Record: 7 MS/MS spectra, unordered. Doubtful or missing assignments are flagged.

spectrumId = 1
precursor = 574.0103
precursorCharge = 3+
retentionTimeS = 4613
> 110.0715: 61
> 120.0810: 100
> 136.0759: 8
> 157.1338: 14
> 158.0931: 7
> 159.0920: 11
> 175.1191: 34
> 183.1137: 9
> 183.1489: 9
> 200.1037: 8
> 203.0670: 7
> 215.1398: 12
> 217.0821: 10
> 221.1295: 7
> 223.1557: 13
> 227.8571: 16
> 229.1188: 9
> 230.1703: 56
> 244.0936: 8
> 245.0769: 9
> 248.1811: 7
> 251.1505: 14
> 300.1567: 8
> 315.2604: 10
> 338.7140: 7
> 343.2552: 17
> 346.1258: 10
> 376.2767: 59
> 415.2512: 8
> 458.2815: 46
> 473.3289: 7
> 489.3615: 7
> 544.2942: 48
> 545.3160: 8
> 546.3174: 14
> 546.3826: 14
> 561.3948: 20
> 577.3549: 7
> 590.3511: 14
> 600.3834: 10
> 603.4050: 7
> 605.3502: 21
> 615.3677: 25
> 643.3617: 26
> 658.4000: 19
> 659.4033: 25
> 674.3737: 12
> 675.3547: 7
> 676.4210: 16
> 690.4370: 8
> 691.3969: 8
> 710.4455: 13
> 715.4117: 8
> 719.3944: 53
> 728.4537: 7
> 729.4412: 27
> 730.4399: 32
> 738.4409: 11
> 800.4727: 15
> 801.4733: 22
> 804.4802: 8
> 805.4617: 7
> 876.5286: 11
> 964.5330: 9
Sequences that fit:
1) (tmt)-LDSLAALDSGGLK(tmt) as its M+2 isotope (prob. 99%)
Labelled peaks:
230.1703 → tag ion
300.1567 → int ALD
315.2604 → a1
343.2552 → b1
376.2767 → y1
458.2815 → b2
489.3615 → y2
545.3160 → b3
546.3174 → b3 13C
546.3826 → y3
603.4050 → y4
658.4000 → b4
659.4033 → b4 13C
690.4370 → y5
729.4412 → b5
730.4399 → b5 13C
800.4727 → b6
801.4733 → b6 13C
805.4617 → y6

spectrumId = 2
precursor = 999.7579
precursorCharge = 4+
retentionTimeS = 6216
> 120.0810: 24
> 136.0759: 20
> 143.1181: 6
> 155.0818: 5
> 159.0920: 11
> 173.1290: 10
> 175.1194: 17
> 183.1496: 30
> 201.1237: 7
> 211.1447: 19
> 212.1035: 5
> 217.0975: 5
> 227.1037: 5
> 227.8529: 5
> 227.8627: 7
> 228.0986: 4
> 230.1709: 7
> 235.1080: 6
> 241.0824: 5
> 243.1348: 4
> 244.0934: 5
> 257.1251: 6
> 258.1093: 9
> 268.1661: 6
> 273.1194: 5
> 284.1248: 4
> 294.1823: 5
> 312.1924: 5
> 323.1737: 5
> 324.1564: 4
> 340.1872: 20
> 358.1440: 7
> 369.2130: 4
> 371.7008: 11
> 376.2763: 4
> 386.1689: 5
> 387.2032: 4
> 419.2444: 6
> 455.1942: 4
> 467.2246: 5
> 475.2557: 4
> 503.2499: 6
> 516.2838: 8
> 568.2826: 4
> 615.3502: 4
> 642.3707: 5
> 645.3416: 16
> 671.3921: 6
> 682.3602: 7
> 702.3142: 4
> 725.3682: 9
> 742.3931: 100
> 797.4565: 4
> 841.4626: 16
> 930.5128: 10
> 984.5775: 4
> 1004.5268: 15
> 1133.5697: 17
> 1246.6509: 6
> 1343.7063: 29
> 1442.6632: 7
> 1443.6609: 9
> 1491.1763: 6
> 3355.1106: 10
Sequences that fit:
1) SIGPLTFVFTGSGNVSQGAQEVFSELPIEYVPPEMLR (prob. 90%)
Labelled peaks:
120.0810 → Imm-F
136.0759 → Imm-Y
155.0818 → int GP
173.1290 → a2
175.1194 → y1
183.1496 → int PL-CO
201.1237 → b2
211.1447 → int PL
217.0975 → int FS-H2O
227.1037 → int PE
235.1080 → int FS
243.1348 → int EL
257.1251 → int QGA
258.1093 → int QE
268.1661 → int IGP
273.1194 → int SQG
294.1823 → int VPP
312.1924 → int PLT
323.1737 → y5^2
324.1564 → int PPE
340.1872 → int ELP
358.1440 → int PEM
369.2130 → int GPLT
371.7008 → y6^2
386.1689 → int GAQE
419.2444 → y3
455.1942 → int PPEM
503.2499 → int PIEY
568.2826 → int PPEML
645.3416 → y5
725.3682 → y6-NH3
742.3931 → y6
797.4565 → b8-H2O
841.4626 → y7
1004.5268 → y8
1133.5697 → y9
1246.6509 → y10
1343.7063 → y11

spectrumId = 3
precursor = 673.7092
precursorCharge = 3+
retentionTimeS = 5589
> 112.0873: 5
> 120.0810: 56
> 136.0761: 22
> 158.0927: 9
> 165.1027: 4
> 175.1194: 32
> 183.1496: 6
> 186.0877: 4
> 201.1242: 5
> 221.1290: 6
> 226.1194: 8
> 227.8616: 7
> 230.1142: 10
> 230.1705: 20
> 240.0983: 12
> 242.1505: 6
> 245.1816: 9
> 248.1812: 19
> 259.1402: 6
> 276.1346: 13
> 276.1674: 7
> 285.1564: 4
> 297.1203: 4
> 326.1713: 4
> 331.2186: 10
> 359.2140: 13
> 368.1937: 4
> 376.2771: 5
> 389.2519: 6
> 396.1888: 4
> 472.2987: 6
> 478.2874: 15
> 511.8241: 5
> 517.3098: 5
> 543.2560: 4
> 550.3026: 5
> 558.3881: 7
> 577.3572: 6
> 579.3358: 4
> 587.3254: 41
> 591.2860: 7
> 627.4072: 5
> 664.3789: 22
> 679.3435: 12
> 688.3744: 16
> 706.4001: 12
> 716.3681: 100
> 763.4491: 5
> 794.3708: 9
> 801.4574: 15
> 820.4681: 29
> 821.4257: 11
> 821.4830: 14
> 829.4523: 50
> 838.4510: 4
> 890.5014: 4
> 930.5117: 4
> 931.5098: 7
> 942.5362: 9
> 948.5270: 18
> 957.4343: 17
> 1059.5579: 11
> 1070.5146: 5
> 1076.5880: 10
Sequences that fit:
1) (tmt)-ELDEIIQQGVFQITR as its M+1 isotope (prob. 99%)
Labelled peaks:
112.0873 → Imm-R-NH3
120.0810 → Imm-F
158.0927 → y1-NH3
175.1194 → y1
186.0877 → int QG
230.1705 → tag ion
242.1505 → int IQ
259.1402 → y2-NH3
276.1346 → int FQ
276.1674 → y2
285.1564 → int QGV
331.2186 → a1
359.2140 → b1
389.2519 → y3
472.2987 → b2
517.3098 → y4
587.3254 → b3
664.3789 → y5
688.3744 → a4
716.3681 → b4
763.4491 → y6
801.4574 → a5
820.4681 → y7
829.4523 → b5
930.5117 → y8-H2O
931.5098 → y8-NH3
942.5362 → b6
948.5270 → y8
1059.5579 → y9-NH3
1076.5880 → y9

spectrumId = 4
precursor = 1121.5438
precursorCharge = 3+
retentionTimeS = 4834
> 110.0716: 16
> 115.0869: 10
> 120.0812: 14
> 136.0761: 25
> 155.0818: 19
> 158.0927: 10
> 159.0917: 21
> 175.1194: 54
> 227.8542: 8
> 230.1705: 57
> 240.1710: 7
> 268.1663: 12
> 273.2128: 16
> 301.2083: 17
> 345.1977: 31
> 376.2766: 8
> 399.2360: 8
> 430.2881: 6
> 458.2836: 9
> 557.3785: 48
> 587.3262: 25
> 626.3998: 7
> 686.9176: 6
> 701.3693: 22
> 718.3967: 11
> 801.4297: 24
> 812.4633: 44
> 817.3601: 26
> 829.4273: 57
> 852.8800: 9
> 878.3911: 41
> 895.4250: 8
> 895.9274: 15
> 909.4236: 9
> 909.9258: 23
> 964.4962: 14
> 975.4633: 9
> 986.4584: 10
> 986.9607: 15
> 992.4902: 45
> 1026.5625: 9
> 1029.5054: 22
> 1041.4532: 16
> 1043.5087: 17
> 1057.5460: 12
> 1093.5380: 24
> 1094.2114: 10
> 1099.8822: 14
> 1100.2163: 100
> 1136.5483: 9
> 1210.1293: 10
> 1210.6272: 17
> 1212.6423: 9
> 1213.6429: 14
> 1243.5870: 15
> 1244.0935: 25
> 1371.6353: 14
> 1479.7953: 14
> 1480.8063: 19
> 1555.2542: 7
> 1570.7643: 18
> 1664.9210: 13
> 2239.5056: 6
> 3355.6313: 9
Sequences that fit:
1) (tmt)-ASC(cam)NTDYYTRGDALPGIWVDGM(ox)DVLAVR as its M+2 isotope (prob. 75%)
2) (tmt)-ASC(cam)NTDYYTRGDALPGIW(ox)VDGMDVLAVR as its M+2 isotope (prob. 10%)
The site of the modification is ambiguous.
Labelled peaks, assuming the first:
136.0761 → Imm-Y
158.0927 → y1-NH3
159.0917 → Imm-W
175.1194 → y1
230.1705 → tag ion
268.1663 → int LPG
273.2128 → a1
301.2083 → b1
557.3785 → y5
801.4297 → y7-H2O
812.4633 → y8-CH4SO
817.3601 → b12^2
852.8800 → b13^2
878.3911 → b6
909.4236 → b14^2
909.9258 → b14^2 13C
986.4584 → b16^2
986.9607 → b16^2 13C
1026.5625 → y10-CH4SO
1041.4532 → b7
1212.6423 → y11-CH4SO
1213.6429 → y11-CH4SO 13C
1479.7953 → y14-CH4SO
1480.8063 → y14-CH4SO 13C

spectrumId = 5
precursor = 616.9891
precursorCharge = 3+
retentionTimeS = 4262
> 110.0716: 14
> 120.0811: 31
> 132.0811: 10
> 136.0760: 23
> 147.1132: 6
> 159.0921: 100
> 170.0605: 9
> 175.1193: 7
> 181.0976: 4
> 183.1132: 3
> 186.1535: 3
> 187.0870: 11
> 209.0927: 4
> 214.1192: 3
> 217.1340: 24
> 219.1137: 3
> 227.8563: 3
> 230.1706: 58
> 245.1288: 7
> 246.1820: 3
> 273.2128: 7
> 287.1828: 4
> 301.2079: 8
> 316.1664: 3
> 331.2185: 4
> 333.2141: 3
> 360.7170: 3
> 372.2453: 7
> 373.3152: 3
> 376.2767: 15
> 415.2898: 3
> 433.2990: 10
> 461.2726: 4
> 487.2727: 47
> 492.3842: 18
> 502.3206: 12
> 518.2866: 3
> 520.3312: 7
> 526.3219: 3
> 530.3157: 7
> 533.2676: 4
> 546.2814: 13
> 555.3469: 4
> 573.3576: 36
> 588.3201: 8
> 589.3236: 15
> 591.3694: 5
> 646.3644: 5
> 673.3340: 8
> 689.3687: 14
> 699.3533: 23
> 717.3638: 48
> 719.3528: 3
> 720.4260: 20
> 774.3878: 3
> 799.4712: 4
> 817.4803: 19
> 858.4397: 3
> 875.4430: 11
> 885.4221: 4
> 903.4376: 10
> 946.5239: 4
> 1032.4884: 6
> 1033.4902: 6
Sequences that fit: unassigned

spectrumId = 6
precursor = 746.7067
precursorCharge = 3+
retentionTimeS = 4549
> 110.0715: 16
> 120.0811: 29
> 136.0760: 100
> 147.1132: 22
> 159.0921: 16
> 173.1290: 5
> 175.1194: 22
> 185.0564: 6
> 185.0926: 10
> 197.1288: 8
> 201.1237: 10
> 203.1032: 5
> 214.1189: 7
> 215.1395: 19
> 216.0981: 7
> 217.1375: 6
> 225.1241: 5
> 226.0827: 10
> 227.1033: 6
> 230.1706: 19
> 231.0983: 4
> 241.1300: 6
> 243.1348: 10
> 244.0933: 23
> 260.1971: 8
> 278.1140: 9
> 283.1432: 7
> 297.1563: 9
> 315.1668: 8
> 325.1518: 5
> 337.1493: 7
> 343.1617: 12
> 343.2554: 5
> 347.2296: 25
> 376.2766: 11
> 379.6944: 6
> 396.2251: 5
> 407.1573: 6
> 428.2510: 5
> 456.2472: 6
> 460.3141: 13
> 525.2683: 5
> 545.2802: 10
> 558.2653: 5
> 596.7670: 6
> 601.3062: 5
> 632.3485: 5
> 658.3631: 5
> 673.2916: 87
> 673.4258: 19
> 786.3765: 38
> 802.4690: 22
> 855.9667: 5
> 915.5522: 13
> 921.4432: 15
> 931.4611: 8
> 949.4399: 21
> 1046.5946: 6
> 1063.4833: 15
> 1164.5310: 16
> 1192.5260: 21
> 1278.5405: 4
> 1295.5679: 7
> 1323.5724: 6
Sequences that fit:
1) (tmt)-AADTIDDPGAWEENFK(tmt) as its M+1 isotope (prob. 25%)
2) (tmt)-NGLVC(cam)C(cam)GVLSGNRNFEGR (prob. 25%)
3) (tmt)-AADTIDDPGAWEEN(deam)FK(tmt) (prob. 10%)
Labelled peaks, assuming the first:
120.0811 → Imm-F
159.0921 → Imm-W
230.1706 → tag ion
376.2766 → y1
931.4611 → b7

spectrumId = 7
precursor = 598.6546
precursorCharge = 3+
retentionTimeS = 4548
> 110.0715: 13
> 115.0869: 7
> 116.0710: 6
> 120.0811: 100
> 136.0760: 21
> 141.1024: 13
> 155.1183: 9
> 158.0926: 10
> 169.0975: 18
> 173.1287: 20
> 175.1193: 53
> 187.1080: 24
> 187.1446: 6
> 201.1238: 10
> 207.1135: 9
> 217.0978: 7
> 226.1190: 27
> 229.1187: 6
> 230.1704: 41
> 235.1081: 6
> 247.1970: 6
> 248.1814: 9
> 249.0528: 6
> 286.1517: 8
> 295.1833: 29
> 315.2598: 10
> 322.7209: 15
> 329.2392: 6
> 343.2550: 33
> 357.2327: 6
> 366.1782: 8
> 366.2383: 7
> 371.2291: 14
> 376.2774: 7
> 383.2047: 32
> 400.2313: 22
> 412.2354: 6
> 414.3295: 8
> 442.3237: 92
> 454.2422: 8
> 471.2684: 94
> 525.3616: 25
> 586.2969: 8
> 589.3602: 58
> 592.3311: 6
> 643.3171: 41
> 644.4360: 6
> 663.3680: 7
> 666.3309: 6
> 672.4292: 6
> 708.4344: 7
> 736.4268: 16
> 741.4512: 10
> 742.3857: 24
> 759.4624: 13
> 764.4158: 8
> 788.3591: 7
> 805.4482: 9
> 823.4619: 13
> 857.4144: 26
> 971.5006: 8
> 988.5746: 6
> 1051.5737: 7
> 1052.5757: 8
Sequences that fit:
1) (tmt)-LVM(ox)FSIDVGDAPQR as its M+1 isotope (prob. 99%)
Labelled peaks:
120.0811 → Imm-F
141.1024 → int AP-CO
158.0926 → y1-NH3
169.0975 → int AP
173.1287 → int SI-CO
175.1193 → y1
201.1238 → int SI
207.1135 → int FS-CO
217.0978 → int FS-H2O
226.1190 → int PQ
229.1187 → int ID
230.1704 → tag ion
235.1081 → int FS
286.1517 → y2-NH3
315.2598 → a1
343.2550 → b1
383.2047 → y3-NH3
400.2313 → y3
414.3295 → a2
442.3237 → b2
454.2422 → y4-NH3
471.2684 → y4
525.3616 → b3-CH4SO
586.2969 → y5
589.3602 → b3
643.3171 → y6
672.4292 → b4-CH4SO
708.4344 → a4
736.4268 → b4
742.3857 → y7
759.4624 → b5-CH4SO
805.4482 → b5-H2O
823.4619 → b5
857.4144 → y8
1051.5737 → b7
1052.5757 → b7 13C

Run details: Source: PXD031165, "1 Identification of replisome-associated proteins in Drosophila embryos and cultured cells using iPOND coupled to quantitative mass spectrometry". The biological material was derived from Drosophila melanogaster. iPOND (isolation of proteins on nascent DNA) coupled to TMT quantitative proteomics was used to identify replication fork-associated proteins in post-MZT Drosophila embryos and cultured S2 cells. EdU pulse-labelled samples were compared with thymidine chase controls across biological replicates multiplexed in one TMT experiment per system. Sample details: extract: iPOND streptavidin pull-down of EdU-labelled nascent chromatin; multiplexed conditions: EdU pulse and thymidine chase replicates. The proteins had been digested by trypsin. Peptides were fragmented with HCD.